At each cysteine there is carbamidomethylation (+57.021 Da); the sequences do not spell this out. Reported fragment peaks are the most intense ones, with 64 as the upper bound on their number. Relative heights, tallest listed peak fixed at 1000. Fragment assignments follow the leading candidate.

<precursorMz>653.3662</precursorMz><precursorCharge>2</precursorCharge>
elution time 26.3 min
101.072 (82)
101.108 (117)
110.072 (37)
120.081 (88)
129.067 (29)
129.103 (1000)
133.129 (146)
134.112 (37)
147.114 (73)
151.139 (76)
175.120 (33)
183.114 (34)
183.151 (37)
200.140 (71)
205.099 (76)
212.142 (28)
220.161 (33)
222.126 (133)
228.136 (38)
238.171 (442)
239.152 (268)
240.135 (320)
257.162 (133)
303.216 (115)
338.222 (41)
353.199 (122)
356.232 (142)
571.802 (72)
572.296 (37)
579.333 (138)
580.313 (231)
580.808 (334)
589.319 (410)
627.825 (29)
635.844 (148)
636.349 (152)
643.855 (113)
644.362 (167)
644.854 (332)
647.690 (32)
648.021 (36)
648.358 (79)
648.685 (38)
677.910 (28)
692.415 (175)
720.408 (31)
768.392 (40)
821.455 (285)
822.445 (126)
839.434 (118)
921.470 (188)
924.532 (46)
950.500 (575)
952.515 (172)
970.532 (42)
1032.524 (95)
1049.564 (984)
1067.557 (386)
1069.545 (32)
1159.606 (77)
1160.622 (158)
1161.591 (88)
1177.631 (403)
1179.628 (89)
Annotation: 101.072 imm. Q, 101.108 a1, 120.081 imm. F, 129.103 y1-H2O, 147.114 y1, 200.140 int(QV-CO), 228.136 int(QV), 239.152 b2-H2O, 240.135 b2-NH3, 257.162 b2, 303.216 y2, 338.222 b3-H2O, 356.232 b3, 571.802 b9-NH3^2+, 579.333 y4, 580.313 b9^2+, 580.808 y9-NH3^2+, 589.319 y9^2+, 644.362 p-H2O^2+, 644.854 p-NH3^2+, 692.415 y5, 821.455 y6, 950.500 y7, 1049.564 y8, 1177.631 y9
First choice: KQVEELFERK (confidence 99%)
PTMs: none
Elemental formula: C58H96N16O18
Theoretical neutral mass: 1304.7089 Da
Error: +6.9 ppm
Share of listed intensity explained: 64%
Bond coverage: 8 of 9
Protein: General transcription factor II-I (GTF2I, P78347)
Organism: Homo sapiens
Neutral mass: 1304.718 Da
Residues whose order the peaks leave open: F7-E8

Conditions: organism=Homo sapiens. The sample: extract: whole proteome; method: triplex SILAC (light/medium/heavy), basic reversed-phase fractionation, Q Exactive; silac mix: light DMSO, medium lenalidomide 1 uM, heavy lenalidomide 10 uM; fraction: 21. Proteolysis was carried out with trypsin. The experiment used HCD for fragmentation.